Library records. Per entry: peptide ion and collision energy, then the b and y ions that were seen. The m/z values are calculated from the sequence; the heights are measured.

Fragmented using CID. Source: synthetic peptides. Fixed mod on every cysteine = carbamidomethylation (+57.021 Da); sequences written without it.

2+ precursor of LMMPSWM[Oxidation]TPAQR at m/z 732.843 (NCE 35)
245.132 6 b2
303.178 1 y2
360.179 1 y6(2+)
374.215 1 y3
376.172 5 b3
453.219 1 y7(2+)
471.267 13 y4
473.225 5 b4
496.735 2 y8(2+)
545.261 100 y9(2+)
560.257 2 b5
572.315 11 y5
610.781 72 y10(2+)
676.301 7 y11(2+)
719.350 11 y6
746.336 4 b6
893.372 8 b7
905.430 6 y7
992.462 6 y8
994.419 7 b8
1089.515 46 y9
1091.472 1 b9
1162.509 1 b10
1220.555 6 y10
1290.568 2 b11
1351.596 1 y11

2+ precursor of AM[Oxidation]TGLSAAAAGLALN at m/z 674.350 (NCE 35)
219.080 3 b2
246.145 10 y2
317.182 18 y3
320.127 7 b3
377.149 8 b4
430.266 12 y4
487.287 50 y5
490.233 45 b5
558.325 68 y6
577.265 29 b6
629.362 69 y7
648.302 51 b7
700.399 31 y8
719.339 52 b8
771.436 20 y9
790.376 65 b9
858.468 39 y10
861.413 100 b10
918.435 21 b11
971.552 6 y11
1028.573 5 y12
1031.519 72 b12
1102.556 59 b13
1129.621 2 y13
1215.640 14 b14

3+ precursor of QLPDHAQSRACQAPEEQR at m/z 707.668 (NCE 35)
242.150 5 b2
281.135 1 y4(2+)
303.178 44 y2
331.666 1 b6(2+)
339.203 1 b3
365.180 1 y6(2+)
429.209 1 y7(2+)
432.220 12 y3
454.230 1 b4
509.225 10 y8(2+)
517.262 1 b9(2+)
544.743 5 y9(2+)
552.781 1 b10(2+)
561.263 2 y4
591.289 1 b5
622.794 8 y10(2+)
632.796 1 b11(2+)
658.315 31 y5
662.326 2 b6
666.310 24 y11(2+)
696.826 90 b12(2+)
729.353 9 y6
730.339 34 y12(2+)
732.344 6 b13(2+)
765.858 58 y13(2+)
790.384 2 b7
834.387 100 y14(2+)
845.392 1 b15(2+)
857.411 5 y7
877.416 1 b8
891.900 14 y15(2+)
909.913 15 b16(2+)
973.942 2 b17(2+)
1017.442 4 y8
1088.479 4 y9
1463.681 1 b13

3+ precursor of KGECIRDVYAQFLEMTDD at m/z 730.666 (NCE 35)
238.102 1 b4(2+)
249.072 7 y2
350.119 8 y3
372.695 1 b6(2+)
430.208 1 b7(2+)
475.197 3 b4
479.742 5 b8(2+)
481.160 14 y4
561.274 7 b9(2+)
588.281 2 b5
596.793 14 b10(2+)
610.202 14 y5
660.822 23 b11(2+)
723.287 3 y6
734.356 3 b12(2+)
790.898 67 b13(2+)
855.419 100 b14(2+)
859.409 1 b7
870.355 8 y7
920.940 77 b15(2+)
938.416 1 y15(2+)
958.477 1 b8
971.464 69 b16(2+)
998.414 4 y8
1002.938 1 y16(2+)
1028.977 23 b17(2+)
1031.448 8 y17(2+)
1069.451 2 y9
1121.541 1 b9
1192.578 1 b10
1232.514 1 y10
1331.582 1 y11
1446.609 1 y12

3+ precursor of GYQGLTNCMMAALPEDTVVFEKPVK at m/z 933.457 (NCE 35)
343.234 1 y3
349.151 1 b3
406.172 2 b4
471.329 2 y4
473.292 1 y8(2+)
519.256 5 b5
523.816 1 y9(2+)
581.329 1 y10(2+)
600.372 1 y5
620.304 3 b6
645.851 1 y11(2+)
694.377 23 y12(2+)
734.347 1 b7
747.440 3 y6
750.919 6 y13(2+)
786.438 8 y14(2+)
821.956 10 y15(2+)
846.508 3 y7
887.476 10 y16(2+)
894.377 2 b8
945.577 1 y8
952.997 9 y17(2+)
1025.418 1 b9
1033.012 20 y18(2+)
1046.625 2 y9
1090.033 44 y19(2+)
1140.557 100 y20(2+)
1156.458 1 b10
1161.651 1 y10
1197.099 14 y21(2+)
1225.610 71 y22(2+)
1227.495 4 b11
1228.568 1 b22(2+)
1289.639 3 y23(2+)
1290.694 2 y11
1298.533 2 b12
1326.629 1 b24(2+)
1387.747 14 y12
1411.617 4 b13
1500.831 2 y13
1508.669 1 b14
1571.868 1 y14
1637.712 1 b15
1642.905 1 y15
1752.739 1 b16
1773.946 1 y16
1853.787 1 b17
1904.986 1 y17
1952.855 1 b18

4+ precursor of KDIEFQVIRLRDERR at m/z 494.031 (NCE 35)
154.092 1 y3(3+)
166.114 1 y2(2+)
175.119 3 y1
179.110 1 b3(2+)
192.435 1 y4(3+)
230.635 3 y3(2+)
244.129 1 b2
244.468 1 y5(3+)
282.163 1 y6(3+)
288.148 1 y4(2+)
317.166 1 b5(2+)
331.220 1 y2
334.197 1 y7(3+)
357.213 1 b3
366.199 1 y5(2+)
371.892 1 y8(3+)
377.217 1 b9(3+)
381.195 1 b6(2+)
414.912 1 b10(3+)
422.741 1 y6(2+)
447.600 1 y10(3+)
460.263 5 y3
487.271 1 b8(2+)
505.288 9 b12(3+)
557.334 3 y8(2+)
575.290 1 y4
577.332 27 y13(3+)
606.868 1 y9(2+)
615.674 100 y14(3+)
621.864 1 b10(2+)
633.324 1 b5
670.897 1 y10(2+)
699.914 1 b11(2+)
731.391 1 y5
744.431 1 y11(2+)
757.428 2 b12(2+)
761.383 1 b6
821.949 1 b13(2+)
860.451 1 b7
865.495 1 y13(2+)
1000.576 1 y7
1113.660 1 y8

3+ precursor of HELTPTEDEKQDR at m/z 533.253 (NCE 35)
175.119 14 y1
241.124 1 b4(2+)
267.109 29 b2
273.653 8 y4(2+)
289.650 2 b5(2+)
290.146 7 y2
338.175 26 y5(2+)
340.174 1 b6(2+)
380.193 6 b3
395.688 26 y6(2+)
404.695 2 b7(2+)
418.204 29 y3
460.209 5 y7(2+)
462.209 1 b8(2+)
481.241 21 b4
510.733 14 y8(2+)
526.730 4 b9(2+)
546.299 13 y4
559.260 57 y9(2+)
609.784 39 y10(2+)
654.807 3 b11(2+)
666.326 100 y11(2+)
675.342 11 y5
679.341 7 b6
712.320 49 b12(2+)
730.847 79 y12(2+)
790.369 18 y6
808.384 10 b7
919.412 9 y7
923.411 26 b8
1020.459 3 y8
1052.453 8 b9
1117.512 9 y9
1180.548 1 b10
1218.560 1 y10

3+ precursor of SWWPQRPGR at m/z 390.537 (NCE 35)
165.100 1 y3(2+)
175.119 1 y1
232.140 1 y2
243.151 1 y4(2+)
274.119 22 b2
307.180 1 y5(2+)
329.193 1 y3
355.706 15 y6(2+)
421.209 1 b6(2+)
448.746 100 y7(2+)
460.198 3 b3
469.735 1 b7(2+)
485.294 1 y4
498.246 1 b8(2+)
541.786 1 y8(2+)
557.251 1 b4
613.353 1 y5
685.309 1 b5
710.406 1 y6